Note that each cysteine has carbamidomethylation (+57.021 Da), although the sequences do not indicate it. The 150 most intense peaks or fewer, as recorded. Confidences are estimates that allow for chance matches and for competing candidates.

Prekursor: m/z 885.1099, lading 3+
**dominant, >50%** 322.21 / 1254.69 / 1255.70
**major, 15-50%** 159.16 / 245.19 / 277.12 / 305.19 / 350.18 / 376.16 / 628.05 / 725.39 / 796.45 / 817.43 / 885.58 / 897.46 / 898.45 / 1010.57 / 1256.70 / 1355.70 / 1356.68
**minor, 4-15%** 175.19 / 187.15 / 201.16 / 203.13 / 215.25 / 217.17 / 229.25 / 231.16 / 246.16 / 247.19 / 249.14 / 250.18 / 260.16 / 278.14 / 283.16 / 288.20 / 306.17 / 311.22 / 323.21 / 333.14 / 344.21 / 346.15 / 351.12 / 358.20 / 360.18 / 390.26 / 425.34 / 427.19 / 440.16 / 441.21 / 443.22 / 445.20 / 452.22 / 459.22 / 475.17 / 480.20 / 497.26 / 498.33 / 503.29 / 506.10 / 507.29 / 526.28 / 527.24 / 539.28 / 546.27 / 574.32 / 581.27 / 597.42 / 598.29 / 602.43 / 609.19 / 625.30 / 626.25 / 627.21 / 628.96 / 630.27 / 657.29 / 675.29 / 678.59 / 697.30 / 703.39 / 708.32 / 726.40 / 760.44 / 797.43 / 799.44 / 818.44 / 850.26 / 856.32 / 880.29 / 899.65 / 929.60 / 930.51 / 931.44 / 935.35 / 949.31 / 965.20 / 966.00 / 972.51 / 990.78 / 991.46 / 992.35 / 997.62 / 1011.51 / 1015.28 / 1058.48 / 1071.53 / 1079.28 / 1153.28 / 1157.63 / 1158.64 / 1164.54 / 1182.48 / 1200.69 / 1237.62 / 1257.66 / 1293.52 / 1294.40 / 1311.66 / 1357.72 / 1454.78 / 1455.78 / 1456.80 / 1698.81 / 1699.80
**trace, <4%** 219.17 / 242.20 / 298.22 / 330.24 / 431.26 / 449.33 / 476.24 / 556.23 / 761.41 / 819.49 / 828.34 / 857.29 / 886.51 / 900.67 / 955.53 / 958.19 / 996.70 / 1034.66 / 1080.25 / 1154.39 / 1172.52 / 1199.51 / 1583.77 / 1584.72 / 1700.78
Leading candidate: WYFEVMVDEVTPFLTAQATHLR (almost certain)
Mods: none; Monoisotopic mass: 2652.3046 Da; Precursor error: +1.2 ppm; Explained intensity: 49%; Cleavages seen: 19 of 21; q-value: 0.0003; Protein match: Ryanodine receptor 1 (RYR1, P21817); Residues: 661-682; Species: Homo sapiens; Residues whose order the peaks leave open: W1-Y2, V5-M6
Peaks accounted for: 1254.69 = y_11, 1255.70 = y_11 isotope, 322.21 = a_2, 1355.70 = y_12, 897.46 = y_8, 1356.68 = y_12 isotope, 628.05 = y_11++, 350.18 = b_2, 898.45 = y_8 isotope, 796.45 = y_7, 1010.57 = y_9, 725.39 = y_6, 159.16 = imm W, 678.59 = y_12++, 526.28 = y_4, 850.26 = y_15++, 1157.63 = y_10, 497.26 = b_3, 626.25 = b_4, 597.42 = y_5, 1011.51 = y_9 isotope, 965.20 = y_17++ or b_16++, 726.40 = y_6 isotope, 1699.80 = y_15 isotope, 1158.64 = y_10 isotope, 1454.78 = y_13, 425.34 = y_3, 288.20 = y_2, 1455.78 = y_13 isotope, 797.43 = y_7 isotope, 1698.81 = y_15, 175.19 = y_1, 527.24 = y_4 isotope, 351.12 = b_2 isotope, 856.32 = b_6, 627.21 = b_4 isotope, 498.33 = b_3 isotope, 857.29 = b_6 isotope, 1584.72 = y_14 isotope, 1583.77 = y_14, 1199.51 = b_9

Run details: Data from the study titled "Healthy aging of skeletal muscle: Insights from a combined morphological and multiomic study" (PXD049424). This sample is of Homo sapiens origin. The sample: material: skeletal muscle biopsy; clinical group: healthy (no neuromuscular disorder); extract: whole tissue protein lysate, tryptic digest. Peptides were generated by digestion with trypsin. Instrument = Orbitrap Fusion Lumos; fragmentation = HCD. The fragment scans are low resolution (about ±0.5 m/z).